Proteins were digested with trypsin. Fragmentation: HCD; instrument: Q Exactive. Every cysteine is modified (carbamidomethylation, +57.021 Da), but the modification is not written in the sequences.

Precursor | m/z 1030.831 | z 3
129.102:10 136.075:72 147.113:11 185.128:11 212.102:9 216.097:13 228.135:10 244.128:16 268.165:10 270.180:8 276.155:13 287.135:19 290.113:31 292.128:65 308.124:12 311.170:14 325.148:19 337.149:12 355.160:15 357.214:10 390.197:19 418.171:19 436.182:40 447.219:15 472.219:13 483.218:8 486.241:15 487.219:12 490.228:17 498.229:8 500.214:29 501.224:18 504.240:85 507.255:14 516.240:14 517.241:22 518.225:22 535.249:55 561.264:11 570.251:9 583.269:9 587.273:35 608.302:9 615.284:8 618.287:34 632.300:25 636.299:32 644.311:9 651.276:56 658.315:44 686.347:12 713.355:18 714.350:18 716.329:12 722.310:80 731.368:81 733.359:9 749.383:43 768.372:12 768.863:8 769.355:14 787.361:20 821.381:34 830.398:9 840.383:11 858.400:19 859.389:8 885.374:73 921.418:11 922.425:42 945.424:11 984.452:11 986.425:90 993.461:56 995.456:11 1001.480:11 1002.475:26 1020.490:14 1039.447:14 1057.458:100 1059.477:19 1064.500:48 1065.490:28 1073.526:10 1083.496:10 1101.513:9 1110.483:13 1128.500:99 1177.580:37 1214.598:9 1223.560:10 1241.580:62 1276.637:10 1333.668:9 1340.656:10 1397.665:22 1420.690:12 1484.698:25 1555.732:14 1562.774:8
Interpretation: GSYQVTIGDVGTASQAASGVLAATYAM[Oxidation]GGNEK
Confidence in the match: 99%
Mods: oxidation on M27
Chemical formula: C130H208N36O49S
Theoretical neutral mass: 3089.4612 Da
Cleavages seen: 23 of 31
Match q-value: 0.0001
Stretches of unproven order: G1-Y3, G8-D9, G11-A16
Labelled peaks:
* 129.102 = y1-H2O
* 136.075 = imm(Y)
* 147.113 = y1
* 185.128 = int LA
* 216.097 = int SQ
* 228.135 = int QV
* 244.128 = int SGV
* 270.180 = int GVL
* 276.155 = y2
* 287.135 = int ASQ
* 290.113 = b3-H2O
* 292.128 = int YQ
* 308.124 = b3
* 357.214 = int SGVL
* 390.197 = y3
* 418.171 = b4-H2O
* 436.182 = b4
* 447.219 = y4
* 487.219 = y5-NH3
* 504.240 = y5
* 507.255 = a5
* 517.241 = b5-H2O
* 518.225 = b5-NH3
* 535.249 = b5
* 587.273 = y6-CH4SO
* 608.302 = a6
* 618.287 = b6-H2O
* 636.299 = b6
* 651.276 = y6
* 658.315 = y7-CH4SO
* 722.310 = y7
* 731.368 = b7-H2O
* 749.383 = b7
* 821.381 = y8-CH4SO
* 885.374 = y8
* 921.418 = b9
* 922.425 = y9-CH4SO
* 986.425 = y9
* 993.461 = y10-CH4SO
* 1002.475 = b10-H2O
* 1020.490 = b10
* 1039.447 = y10-H2O
* 1057.458 = y10
* 1064.500 = y11-CH4SO
* 1110.483 = y11-H2O
* 1128.500 = y11
* 1177.580 = y12-CH4SO
* 1223.560 = y12-H2O
* 1241.580 = y12
* 1333.668 = y14-CH4SO
* 1340.656 = y13
* 1397.665 = y14
* 1484.698 = y15
* 1555.732 = y16
* 1562.774 = y17-CH4SO